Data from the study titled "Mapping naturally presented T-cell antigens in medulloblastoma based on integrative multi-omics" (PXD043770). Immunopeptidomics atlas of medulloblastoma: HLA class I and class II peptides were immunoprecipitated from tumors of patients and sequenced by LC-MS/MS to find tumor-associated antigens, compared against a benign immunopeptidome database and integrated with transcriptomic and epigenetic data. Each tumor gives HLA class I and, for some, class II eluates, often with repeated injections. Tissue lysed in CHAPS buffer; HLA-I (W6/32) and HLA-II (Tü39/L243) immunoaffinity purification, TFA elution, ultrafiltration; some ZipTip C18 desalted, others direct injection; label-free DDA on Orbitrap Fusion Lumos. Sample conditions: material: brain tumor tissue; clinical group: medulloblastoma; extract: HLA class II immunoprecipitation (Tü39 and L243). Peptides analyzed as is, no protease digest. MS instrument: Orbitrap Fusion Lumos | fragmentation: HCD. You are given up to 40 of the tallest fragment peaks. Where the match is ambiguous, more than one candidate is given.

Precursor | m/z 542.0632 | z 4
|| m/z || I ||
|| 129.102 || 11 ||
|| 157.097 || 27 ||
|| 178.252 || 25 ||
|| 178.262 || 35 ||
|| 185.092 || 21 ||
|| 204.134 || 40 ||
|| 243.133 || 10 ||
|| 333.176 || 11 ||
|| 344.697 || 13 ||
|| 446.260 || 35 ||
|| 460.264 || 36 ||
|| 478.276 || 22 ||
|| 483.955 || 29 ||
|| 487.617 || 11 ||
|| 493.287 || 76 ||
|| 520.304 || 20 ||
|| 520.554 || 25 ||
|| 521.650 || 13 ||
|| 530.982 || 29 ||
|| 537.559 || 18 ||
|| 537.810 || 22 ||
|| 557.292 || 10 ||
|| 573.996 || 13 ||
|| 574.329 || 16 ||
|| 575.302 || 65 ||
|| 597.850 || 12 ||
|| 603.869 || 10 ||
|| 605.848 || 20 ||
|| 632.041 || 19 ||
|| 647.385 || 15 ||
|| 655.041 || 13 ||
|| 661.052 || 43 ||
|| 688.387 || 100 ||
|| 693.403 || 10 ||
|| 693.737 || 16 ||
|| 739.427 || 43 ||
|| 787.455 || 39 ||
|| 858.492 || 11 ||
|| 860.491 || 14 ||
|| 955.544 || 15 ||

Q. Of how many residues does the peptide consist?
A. A total of 20 residues.

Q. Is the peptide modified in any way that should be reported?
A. No, none.

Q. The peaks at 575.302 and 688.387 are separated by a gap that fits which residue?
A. Spacing 113.085 -> leucine or isoleucine (L/I), residue mass 113.084.

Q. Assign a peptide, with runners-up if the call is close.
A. SPSPKRATKKEPAVLELEGK - 99%

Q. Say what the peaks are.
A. y1-H2O+ = 129.102, a2+ = 157.097, b2+ = 185.092, y2+ = 204.134, int LE = 243.133, y3+ = 333.176, y6++ = 344.697, y4+ = 446.260, b13+++ = 460.264, y9++ = 478.276, b14+++ = 493.287, y19++++ = 520.304, y19++++ 13C = 520.554, b15+++ = 530.982, prec-H2O++++ = 537.559, prec-NH3++++ = 537.810, y5-H2O+ = 557.292, b16+++ = 573.996, b16+++ 13C = 574.329, y5+ = 575.302, b11++ = 605.848, y17+++ = 632.041, y18+++ = 661.052, y6+ = 688.387, y19+++ = 693.403, y19+++ 13C = 693.737, b14++ = 739.427, y7+ = 787.455, y8+ = 858.492, b16++ = 860.491, y9+ = 955.544